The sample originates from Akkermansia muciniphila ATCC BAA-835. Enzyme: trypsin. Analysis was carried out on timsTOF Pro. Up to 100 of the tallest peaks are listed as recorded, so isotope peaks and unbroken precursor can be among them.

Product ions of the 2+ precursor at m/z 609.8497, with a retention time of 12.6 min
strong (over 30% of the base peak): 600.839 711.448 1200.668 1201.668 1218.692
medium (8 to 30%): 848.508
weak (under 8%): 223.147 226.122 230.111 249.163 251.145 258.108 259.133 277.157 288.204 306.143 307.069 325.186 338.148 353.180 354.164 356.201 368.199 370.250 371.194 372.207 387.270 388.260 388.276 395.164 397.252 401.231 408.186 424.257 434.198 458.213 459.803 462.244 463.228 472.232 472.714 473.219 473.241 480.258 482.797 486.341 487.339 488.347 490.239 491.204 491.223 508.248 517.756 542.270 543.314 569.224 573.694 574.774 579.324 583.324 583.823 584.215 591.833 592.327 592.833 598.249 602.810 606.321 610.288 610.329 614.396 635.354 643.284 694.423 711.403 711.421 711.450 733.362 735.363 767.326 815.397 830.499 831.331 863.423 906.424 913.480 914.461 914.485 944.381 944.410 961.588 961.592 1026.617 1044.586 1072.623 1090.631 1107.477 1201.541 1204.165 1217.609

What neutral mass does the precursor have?
It comes to 1217.685 Da, via (m/z − 1.00728) × 2.

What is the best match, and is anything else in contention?
* QELHPQVVIR 99%

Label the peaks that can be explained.
1218.69: precursor
600.84: precursor-H2O²⁺
711.45: y6
848.51: y7
508.25: b4
491.22: b4-NH3
371.19: b3
961.59: y8
353.18: b3-H2O
1090.63: y9
490.24: b4-H2O
614.40: y5
480.26: a4
258.11: b2
325.19: int PQV
462.24: int HPQV
694.42: y6-NH3
733.36: b6
914.46: b8-NH3
230.11: a2
387.27: y3
486.34: y4
354.16: b3-NH3
1072.62: y9-H2O
288.20: y2
1044.59: b9
913.48: b8-H2O
914.49: b8-H2O iso1
424.26: int PQVV
815.40: b7-NH3

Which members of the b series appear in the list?
b2, b3, b4, b6 and b9.

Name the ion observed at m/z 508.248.
The identity of the m/z 508.248 peak is b4: the first 4 residues (QELH), charge 1+.

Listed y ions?
y2, y3, y4, y5, y6, y7, y8 and y9.